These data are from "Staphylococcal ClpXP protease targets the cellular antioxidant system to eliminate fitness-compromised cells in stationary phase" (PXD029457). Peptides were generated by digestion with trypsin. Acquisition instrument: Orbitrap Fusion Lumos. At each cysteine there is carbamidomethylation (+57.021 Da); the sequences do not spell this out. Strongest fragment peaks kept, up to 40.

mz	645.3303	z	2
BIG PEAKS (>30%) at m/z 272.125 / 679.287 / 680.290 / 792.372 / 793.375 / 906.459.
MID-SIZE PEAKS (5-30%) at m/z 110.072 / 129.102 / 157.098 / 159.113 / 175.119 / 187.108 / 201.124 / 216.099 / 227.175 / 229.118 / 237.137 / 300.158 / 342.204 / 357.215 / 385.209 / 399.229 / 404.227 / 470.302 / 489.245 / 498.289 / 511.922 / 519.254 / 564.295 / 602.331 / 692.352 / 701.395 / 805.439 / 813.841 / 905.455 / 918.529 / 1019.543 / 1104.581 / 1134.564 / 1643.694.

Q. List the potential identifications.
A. GVDILICDTAGR
Reliability: very strong, 99%
Not ruled out: none found

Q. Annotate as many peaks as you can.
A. 129.10 -> a2+; 157.10 -> b2+; 175.12 -> y1+; 272.13 -> b3+; 342.20 -> DIL internal; 357.22 -> a4+; 385.21 -> b4+; 404.23 -> y4+; 470.30 -> a5+; 498.29 -> b5+; 519.25 -> y5+; 679.29 -> y6+; 792.37 -> y7+; 905.46 -> y8+
Apparently also in the isolation window: SVGELLQNQFR/2 at m/z 645.84, with 187.11 -> b2+; 564.30 -> y4+; 692.35 -> y5+; 805.44 -> y6+; 1104.58 -> y9+